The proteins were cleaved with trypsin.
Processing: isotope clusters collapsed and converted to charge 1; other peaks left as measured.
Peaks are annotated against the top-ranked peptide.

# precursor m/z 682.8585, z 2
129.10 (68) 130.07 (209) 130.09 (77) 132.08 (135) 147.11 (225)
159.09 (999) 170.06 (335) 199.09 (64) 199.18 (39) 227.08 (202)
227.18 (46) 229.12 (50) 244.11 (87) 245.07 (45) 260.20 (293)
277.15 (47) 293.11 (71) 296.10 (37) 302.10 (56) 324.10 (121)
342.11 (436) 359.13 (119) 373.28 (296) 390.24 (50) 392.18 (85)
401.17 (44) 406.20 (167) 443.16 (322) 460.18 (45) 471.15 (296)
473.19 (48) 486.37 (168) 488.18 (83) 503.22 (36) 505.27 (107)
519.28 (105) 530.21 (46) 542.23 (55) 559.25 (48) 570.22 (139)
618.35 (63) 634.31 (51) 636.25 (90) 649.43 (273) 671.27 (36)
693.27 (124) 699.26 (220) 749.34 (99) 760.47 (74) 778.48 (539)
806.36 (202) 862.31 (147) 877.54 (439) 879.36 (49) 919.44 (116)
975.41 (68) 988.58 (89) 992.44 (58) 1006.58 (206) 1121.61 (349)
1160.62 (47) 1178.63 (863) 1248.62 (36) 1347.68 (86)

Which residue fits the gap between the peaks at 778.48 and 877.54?
The two peaks differ by 99.06; this matches valine (V), residue mass 99.07.

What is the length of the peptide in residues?
Residues: 11.

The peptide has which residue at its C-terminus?
Lysine [K].

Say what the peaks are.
{"y(1)-18": 129.10, "y(1)-17": 130.09, "y(1)": 147.11, "imm. W": 159.09, "internal II-28": 199.18, "internal II": 227.18, "internal EV": 229.12, "b(2)": 244.11, "y(2)": 260.20, "internal YI": 277.15, "internal EY": 293.11, "internal GDE": 302.10, "b(3)": 359.13, "y(3)": 373.28, "internal YII": 390.24, "internal VEY": 392.18, "internal GDEV": 401.17, "internal EYI": 406.20, "a(4)": 460.18, "internal DEVE": 473.19, "y(4)": 486.37, "b(4)": 488.18, "internal VEYI": 505.27, "internal EYII": 519.28, "y(5)": 649.43, "y(6)": 778.48, "y(7)": 877.54, "b(7)": 879.36, "y(8)-18": 988.58, "b(8)": 992.44, "y(8)": 1006.58, "y(9)": 1121.61, "y(10)-18": 1160.62, "y(10)": 1178.63}

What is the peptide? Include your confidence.
WGDEVEYIIIK
Assignment confidence: 99%
Competing matches: none

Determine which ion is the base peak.
The m/z 159.09 peak is imm. W, meaning the immonium ion of tryptophan.

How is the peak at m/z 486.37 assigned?
m/z 486.37 is identified as y(4), representing the last 4 residues (IIIK), charge 1+.